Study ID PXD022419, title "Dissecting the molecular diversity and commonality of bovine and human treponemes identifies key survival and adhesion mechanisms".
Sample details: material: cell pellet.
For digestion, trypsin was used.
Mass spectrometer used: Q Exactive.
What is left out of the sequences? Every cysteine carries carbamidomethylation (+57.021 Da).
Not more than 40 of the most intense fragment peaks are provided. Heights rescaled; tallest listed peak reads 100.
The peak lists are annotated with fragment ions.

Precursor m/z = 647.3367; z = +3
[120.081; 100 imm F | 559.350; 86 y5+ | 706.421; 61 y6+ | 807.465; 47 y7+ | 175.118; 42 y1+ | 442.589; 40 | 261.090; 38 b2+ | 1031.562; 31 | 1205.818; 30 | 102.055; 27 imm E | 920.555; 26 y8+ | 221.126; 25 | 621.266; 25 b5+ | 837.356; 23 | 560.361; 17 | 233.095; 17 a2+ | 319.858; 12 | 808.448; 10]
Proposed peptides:
  MEVNFEQAALTFGTILR	0.90
PTMs: none; Chemical formula: C87H138N22O26S; Calculated monoisotopic mass: 1938.9873 Da; Error: +0.5 ppm; Intensity explained: 71%; Cleavages seen: 7 of 16; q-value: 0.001; Source protein: Ribosomal silencing factor RsfS (rsfS, A0AA87NNW8); Precursor neutral mass: 1938.988 Da